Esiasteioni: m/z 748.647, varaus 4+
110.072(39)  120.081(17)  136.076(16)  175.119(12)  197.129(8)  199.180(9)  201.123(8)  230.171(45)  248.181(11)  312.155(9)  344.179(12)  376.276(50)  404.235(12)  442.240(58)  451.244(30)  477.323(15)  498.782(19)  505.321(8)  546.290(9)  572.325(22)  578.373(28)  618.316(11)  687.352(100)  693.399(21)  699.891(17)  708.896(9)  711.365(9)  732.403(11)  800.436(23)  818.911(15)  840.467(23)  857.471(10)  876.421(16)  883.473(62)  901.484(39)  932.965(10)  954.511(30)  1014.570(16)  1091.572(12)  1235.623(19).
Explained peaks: 376.276 y1 | 477.323 y2 | 578.373 y3 | 693.399 y4 | 840.467 y5 | 954.511 y6 | 1091.572 y7 | 546.290 y7(2+) | 1235.623 y9 | 618.316 y9(2+) | 711.365 y11(2+) | 818.911 y14(2+) | 876.421 y15(2+) | 932.965 y16(2+) | 404.235 b2 | 572.325 b4 | 687.352 b5 | 800.436 b6 | 901.484 b7 | 1014.570 b8 | 883.473 b7-18 | 110.072 immonium H | 120.081 immonium F | 230.171 tag ion
Ranked matches:
1. (+229.16)-SSPADITILLDGSASVGSHNFDTTK(+229.16) | almost certain, 99%
Calculated monoisotopic mass: 2990.5602 Da
Explained intensity: 72%
Cleavages seen: 18 of 24
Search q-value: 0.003
Source protein: Collagen alpha-1(VI) chain (COL6A1, P12109)
Protein positions: 825-849
Measured neutral mass: 2990.559 Da
Specificity: one end was not made by the enzyme

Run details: The sample is from Homo sapiens. Experimental condition: run type: fraction series; material: synovial tissue; mixed groups: rheumatoid arthritis pools and osteoarthritis pools; extract: high pH reversed-phase peptide fraction. The protease here was trypsin. Instrument and fragmentation method: Q Exactive, HCD.